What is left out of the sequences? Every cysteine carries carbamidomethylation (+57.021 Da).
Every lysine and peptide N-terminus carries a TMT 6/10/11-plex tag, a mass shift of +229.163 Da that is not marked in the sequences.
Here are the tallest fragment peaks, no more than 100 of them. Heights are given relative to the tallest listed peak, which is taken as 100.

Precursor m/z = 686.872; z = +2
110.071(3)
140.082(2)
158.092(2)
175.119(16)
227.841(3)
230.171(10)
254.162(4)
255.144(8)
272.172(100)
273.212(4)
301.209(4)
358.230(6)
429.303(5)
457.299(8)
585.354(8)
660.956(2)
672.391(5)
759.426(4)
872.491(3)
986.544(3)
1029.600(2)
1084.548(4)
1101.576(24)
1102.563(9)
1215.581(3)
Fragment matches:
| m/z | ion |
|---|---|
| 175.119 | y(1) +R |
| 272.172 | y(2) +P |
| 301.209 | b(1) +A |
| 358.230 | b(2) +G |
| 457.299 | b(3) +V |
| 585.354 | b(4) +Q |
| 672.391 | b(5) +S |
| 759.426 | b(6) +S |
| 872.491 | b(7) +L |
| 986.544 | b(8) +N |
| 1101.576 | b(9) +D |
| 158.092 | y(1)-17 |
| 254.162 | y(2)-18 |
| 255.144 | y(2)-17 |
| 1084.548 | b(9)-17 |
| 273.212 | a(1) |
| 429.303 | a(3) |
| 230.171 | intact tag |
Assignment: AGVQSSLNDPR
Est. probability: 0.99
Mods: only the fixed ones
Formula: C54[13C]4H98N17[15N]O20
Share of listed intensity explained: 90%
Backbone bonds with an ion: 10 of 10
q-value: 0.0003
Observed mass: 1371.729 Da
Cleavage: one end was not made by the enzyme
Residues whose order the peaks leave open: none

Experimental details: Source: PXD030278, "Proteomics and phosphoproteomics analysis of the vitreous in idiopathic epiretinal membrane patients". Species of origin: Homo sapiens. Recorded for this sample: material: vitreous humor. Proteins were digested with trypsin. Instrument = Orbitrap Exploris 480; fragmentation = HCD.